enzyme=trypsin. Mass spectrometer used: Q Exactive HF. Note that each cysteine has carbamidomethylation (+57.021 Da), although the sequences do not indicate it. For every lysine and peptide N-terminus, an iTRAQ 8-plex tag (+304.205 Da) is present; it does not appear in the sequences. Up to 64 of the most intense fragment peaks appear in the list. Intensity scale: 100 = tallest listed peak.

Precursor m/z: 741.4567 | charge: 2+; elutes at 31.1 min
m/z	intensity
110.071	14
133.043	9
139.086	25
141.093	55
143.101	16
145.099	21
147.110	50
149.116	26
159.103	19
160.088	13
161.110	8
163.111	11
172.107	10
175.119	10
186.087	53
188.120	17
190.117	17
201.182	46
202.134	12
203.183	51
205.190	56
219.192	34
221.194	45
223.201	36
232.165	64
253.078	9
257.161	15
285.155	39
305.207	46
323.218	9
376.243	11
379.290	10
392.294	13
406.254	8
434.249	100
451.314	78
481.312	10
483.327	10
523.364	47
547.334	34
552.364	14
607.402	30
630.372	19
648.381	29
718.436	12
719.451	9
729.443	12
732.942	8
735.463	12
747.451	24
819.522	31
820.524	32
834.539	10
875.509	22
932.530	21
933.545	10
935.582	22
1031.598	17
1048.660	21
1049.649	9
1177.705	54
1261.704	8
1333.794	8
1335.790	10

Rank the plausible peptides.
EITVQGVK
Match probability: 0.99

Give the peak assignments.
451.31 -> y1, 607.40 -> y3, 735.46 -> y4, 834.54 -> y5, 935.58 -> y6, 1048.66 -> y7, 434.25 -> b1, 547.33 -> b2, 648.38 -> b3, 747.45 -> b4, 875.51 -> b5, 932.53 -> b6, 1031.60 -> b7, 718.44 -> y4-NH3, 630.37 -> b3-H2O, 729.44 -> b4-H2O, 406.25 -> a1, 719.45 -> a4, 732.94 -> parent-NH3²⁺, 285.16 -> int(VQG)

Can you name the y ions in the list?
y1, y3, y4, y5, y6 and y7.

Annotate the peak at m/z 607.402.
m/z 607.402, ion y3, the last 3 residues (GVK), charge 1+.